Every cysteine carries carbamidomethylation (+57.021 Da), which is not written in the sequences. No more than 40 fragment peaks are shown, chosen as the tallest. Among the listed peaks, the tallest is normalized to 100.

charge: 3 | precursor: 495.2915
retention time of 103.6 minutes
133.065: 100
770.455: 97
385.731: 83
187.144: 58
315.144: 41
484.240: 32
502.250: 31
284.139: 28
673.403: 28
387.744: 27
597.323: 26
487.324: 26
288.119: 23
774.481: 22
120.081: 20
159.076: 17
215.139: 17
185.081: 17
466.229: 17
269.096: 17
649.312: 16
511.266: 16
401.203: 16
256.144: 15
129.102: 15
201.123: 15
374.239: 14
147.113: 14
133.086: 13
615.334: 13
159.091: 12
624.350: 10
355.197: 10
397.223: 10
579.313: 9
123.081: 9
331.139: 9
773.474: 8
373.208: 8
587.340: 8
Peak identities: 770.46 is y6, 385.73 is y6++, 187.14 is a2, 484.24 is b5-H2O, 502.25 is b5, 284.14 is int PW, 673.40 is y5, 597.32 is b6-H2O, 487.32 is y4, 288.12 is int SAE, 159.08 is int SA, 215.14 is b2, 511.27 is int PWLN, 401.20 is int LSAE, 256.14 is int PW-CO, 129.10 is y1-H2O, 201.12 is int LS, 374.24 is y3, 147.11 is y1, 615.33 is b6, 159.09 is Imm-W, 624.35 is int PWLNL, 355.20 is b4-H2O, 397.22 is int PWL, 373.21 is b4, 587.34 is a6
Possible identities:
- TLSAELVPWLNLK	secure
Modifications: none
Formula: C70H114N16O19
Calculated monoisotopic mass: 1482.8446 Da
Mass error: +5.4 ppm
Share of listed intensity explained: 66%
Cleavages seen: 9 of 12
Species: Homo sapiens
Precursor neutral mass: 1482.853 Da

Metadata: organism=Homo sapiens. Sample conditions: strain: A549; material: cells; treatment: TNF-alpha; extract: FLAG-TNF receptor complex pull-down, in-gel digestion; method: SILAC labelling; fraction: 6. Peptides were generated by digestion with trypsin. How were the ions fragmented? By HCD.